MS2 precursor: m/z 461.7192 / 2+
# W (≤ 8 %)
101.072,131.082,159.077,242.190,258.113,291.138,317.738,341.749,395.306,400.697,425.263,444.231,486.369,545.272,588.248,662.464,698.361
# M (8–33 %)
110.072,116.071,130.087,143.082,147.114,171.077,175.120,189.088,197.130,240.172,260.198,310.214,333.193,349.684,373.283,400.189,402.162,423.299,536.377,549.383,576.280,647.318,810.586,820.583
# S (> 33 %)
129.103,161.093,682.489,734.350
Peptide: STSADQWK - firm
PTMs: none
Chemical formula: C39H59N11O15
Calculated monoisotopic mass: 921.4192 Da
Precursor error: +5.0 ppm
Share of listed intensity explained: 44%
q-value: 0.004
Measured neutral mass: 921.424 Da
Cleavage: one end was not made by the enzyme
Order not fixed by the main ion series: S1-T2, D5-Q6
What each peak is: {"imm Q": 101.07, "y1-18": 129.10, "y1-17": 130.09, "y1": 147.11, "a2": 161.09, "b2-18": 171.08, "b2": 189.09, "y2": 333.19, "int(SADQ)": 402.16, "y3-17": 444.23, "y4": 576.28, "y5": 647.32, "y6": 734.35}

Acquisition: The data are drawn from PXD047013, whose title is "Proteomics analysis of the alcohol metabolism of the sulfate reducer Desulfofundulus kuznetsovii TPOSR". The sample under study is from Desulfofundulus sp. TPOSR. The protease used was trypsin. Acquired on Orbitrap Exploris 480 with HCD.